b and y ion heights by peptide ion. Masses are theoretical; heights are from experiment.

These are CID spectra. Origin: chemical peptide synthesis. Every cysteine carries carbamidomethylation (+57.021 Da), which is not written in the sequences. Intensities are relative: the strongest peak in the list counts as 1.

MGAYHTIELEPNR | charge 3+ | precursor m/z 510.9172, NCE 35
175.119,0.010 (y(1))
189.069,0.020 (b(2))
193.611,0.030 (y(3)++)
260.106,0.020 (b(3))
314.674,0.020 (y(5)++)
331.142,0.010 (b(6)++)
379.196,0.020 (y(6)++)
386.215,0.550 (y(3))
387.684,0.110 (b(7)++)
452.205,0.130 (b(8)++)
486.261,0.020 (y(8)++)
515.257,0.020 (y(4))
554.791,0.020 (y(9)++)
560.229,0.030 (b(5))
573.268,0.320 (b(10)++)
628.341,0.140 (y(5))
636.323,0.060 (y(10)++)
661.276,0.010 (b(6))
671.841,0.100 (y(11)++)
700.352,1.000 (y(12)++)
757.384,0.120 (y(6))
774.360,0.040 (b(7))
870.468,0.010 (y(7))
903.403,0.060 (b(8))
1016.487,0.030 (b(9))
1145.530,0.010 (b(10))

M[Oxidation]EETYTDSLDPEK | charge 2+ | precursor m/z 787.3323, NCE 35
276.155,0.020 (y(2))
277.085,0.140 (b(2))
373.208,0.650 (y(3))
406.128,0.300 (b(3))
488.235,0.310 (y(4))
507.176,0.170 (b(4))
601.319,0.080 (y(5))
670.239,0.130 (b(5))
688.351,0.330 (y(6))
771.287,0.100 (b(6))
803.378,0.360 (y(7))
886.313,0.180 (b(7))
904.426,1.000 (y(8))
973.346,0.040 (b(8))
1067.489,0.760 (y(9))
1086.430,0.160 (b(9))
1168.537,0.880 (y(10))
1201.457,0.690 (b(10))
1297.579,0.470 (y(11))
1298.509,0.130 (b(11))
1426.622,0.030 (y(12))
1427.552,0.070 (b(12))

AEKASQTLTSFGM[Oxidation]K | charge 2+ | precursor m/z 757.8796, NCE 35
329.182,0.034 (b(3))
351.170,0.051 (y(3))
400.219,0.119 (b(4))
487.251,0.051 (b(5))
498.238,0.051 (y(4))
585.270,0.119 (y(5))
615.310,0.068 (b(6))
657.840,1.000 (y(12)++)
686.318,0.186 (y(6))
716.357,0.153 (b(7))
722.361,0.051 (y(13)++)
799.402,0.136 (y(7))
829.441,0.085 (b(8))
900.450,0.169 (y(8))
930.489,0.068 (b(9))
1017.521,0.034 (b(10))
1028.508,0.085 (y(9))
1115.540,0.237 (y(10))
1164.589,0.051 (b(11))
1186.577,0.186 (y(11))
1314.672,0.017 (y(12))

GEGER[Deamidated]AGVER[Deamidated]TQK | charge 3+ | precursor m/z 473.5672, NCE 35
187.071,0.120 (b(2))
373.135,0.010 (b(4))
409.722,0.060 (y(7)++)
445.241,0.100 (y(8)++)
523.783,0.110 (y(9)++)
588.304,0.030 (y(10)++)
616.815,1.000 (y(11)++)